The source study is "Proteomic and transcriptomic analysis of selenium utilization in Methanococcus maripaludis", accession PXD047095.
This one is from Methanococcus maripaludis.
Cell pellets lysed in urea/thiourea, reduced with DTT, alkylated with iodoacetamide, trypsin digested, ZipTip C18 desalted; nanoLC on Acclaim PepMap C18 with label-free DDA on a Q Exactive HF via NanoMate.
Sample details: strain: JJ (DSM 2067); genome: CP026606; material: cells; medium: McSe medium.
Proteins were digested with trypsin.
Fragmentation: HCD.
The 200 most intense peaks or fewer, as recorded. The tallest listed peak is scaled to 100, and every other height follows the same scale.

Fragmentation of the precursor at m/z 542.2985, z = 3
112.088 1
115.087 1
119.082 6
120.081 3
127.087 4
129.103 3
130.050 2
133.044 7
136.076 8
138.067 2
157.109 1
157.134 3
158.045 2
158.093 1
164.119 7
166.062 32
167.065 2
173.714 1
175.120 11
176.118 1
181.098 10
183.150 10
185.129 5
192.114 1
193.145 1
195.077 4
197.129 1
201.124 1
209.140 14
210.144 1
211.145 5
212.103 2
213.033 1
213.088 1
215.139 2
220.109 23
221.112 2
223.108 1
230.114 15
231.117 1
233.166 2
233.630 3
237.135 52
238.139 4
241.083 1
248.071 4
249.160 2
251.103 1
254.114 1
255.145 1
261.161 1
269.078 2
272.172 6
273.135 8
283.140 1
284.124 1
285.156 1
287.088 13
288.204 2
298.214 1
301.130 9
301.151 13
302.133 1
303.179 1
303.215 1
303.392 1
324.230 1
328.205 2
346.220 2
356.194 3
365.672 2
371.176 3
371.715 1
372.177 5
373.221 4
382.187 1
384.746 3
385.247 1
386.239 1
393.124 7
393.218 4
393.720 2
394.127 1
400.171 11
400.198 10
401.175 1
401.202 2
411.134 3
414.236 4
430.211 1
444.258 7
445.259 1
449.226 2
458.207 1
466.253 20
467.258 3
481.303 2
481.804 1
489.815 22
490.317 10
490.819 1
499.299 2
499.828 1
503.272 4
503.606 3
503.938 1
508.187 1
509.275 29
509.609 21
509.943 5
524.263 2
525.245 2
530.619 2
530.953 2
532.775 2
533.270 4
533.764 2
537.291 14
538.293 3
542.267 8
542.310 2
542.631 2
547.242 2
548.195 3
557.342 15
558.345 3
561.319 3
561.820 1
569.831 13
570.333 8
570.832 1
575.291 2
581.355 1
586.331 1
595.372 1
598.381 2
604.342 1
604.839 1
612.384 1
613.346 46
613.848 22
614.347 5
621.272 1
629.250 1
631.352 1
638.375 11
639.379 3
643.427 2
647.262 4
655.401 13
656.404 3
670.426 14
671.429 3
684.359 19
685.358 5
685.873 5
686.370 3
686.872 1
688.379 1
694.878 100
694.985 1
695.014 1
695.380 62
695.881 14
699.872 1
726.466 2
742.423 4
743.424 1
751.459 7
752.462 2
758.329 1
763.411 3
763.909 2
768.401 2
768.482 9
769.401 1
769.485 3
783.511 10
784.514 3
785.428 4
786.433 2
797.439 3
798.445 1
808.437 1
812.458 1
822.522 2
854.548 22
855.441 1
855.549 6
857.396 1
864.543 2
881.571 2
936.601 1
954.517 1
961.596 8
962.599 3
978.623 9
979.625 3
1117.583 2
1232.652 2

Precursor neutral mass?
The m/z less the proton mass (1.00728), all multiplied by 3, is 1623.874 Da.

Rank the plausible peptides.
VHYSC(cam)PIIGGIRPR
Conf.: 99%

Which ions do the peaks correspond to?
112.088 R-17 immonium; 133.044 C(cam) immonium; 136.076 Y immonium; 157.109 y1-18; 158.093 y1-17; 175.120 y1; 183.150 int PI-28; 209.140 a2; 210.144 a2 iso1; 211.145 int PI; 223.108 int YS-28; 237.135 b2; 238.139 b2 iso1; 248.071 int SC(cam); 251.103 int YS; 255.145 y2-17; 272.172 y2; 273.135 int HY-28; 301.130 int HY; 302.133 int HY iso1; 324.230 int PII; 328.205 y6^2+; 371.176 int C(cam)PI; 382.187 b3-18; 384.746 y7^2+; 385.247 y7^2+ iso1; 393.124 int YSC(cam)-18; 394.127 int YSC(cam)-18 iso1; 400.198 b3; 401.202 b3 iso1; 411.134 int YSC(cam); 458.207 int SC(cam)PI; 481.303 y9-17^2+; 481.804 y9-17^2+ iso1; 489.815 y9^2+; 490.317 y9^2+ iso1; 490.819 y9^2+ iso2; 508.187 int YSC(cam)P; 509.275 y13^3+; 509.609 y13^3+ iso1; 509.943 y13^3+ iso2; 533.764 b10-18^2+; 548.195 int HYSC(cam); 561.319 y10-17^2+; 561.820 y10-17^2+ iso1; 569.831 y10^2+; 570.333 y10^2+ iso1; 570.832 y10^2+ iso2; 581.355 y5-17; 598.381 y5; 604.342 y11-18^2+; 604.839 y11-18^2+ iso1; 613.346 y11^2+; 613.848 y11^2+ iso1; 614.347 y11^2+ iso2; 629.250 b5-18; 638.375 y6-17; 639.379 y6-17 iso1; 647.262 b5; 655.401 y6; 656.404 y6 iso1; 685.873 y12-18^2+; 686.370 y12-18^2+ iso1; 686.872 y12-18^2+ iso2; 694.878 y12^2+; 695.380 y12^2+ iso1; 695.881 y12^2+ iso2; 751.459 y7-17; 752.462 y7-17 iso1; 763.411 y13^2+; 763.909 y13^2+ iso1; 768.482 y7; 769.485 y7 iso1; 857.396 b7; 864.543 y8-17; 881.571 y8; 961.596 y9-17; 962.599 y9-17 iso1; 978.623 y9; 979.625 y9 iso1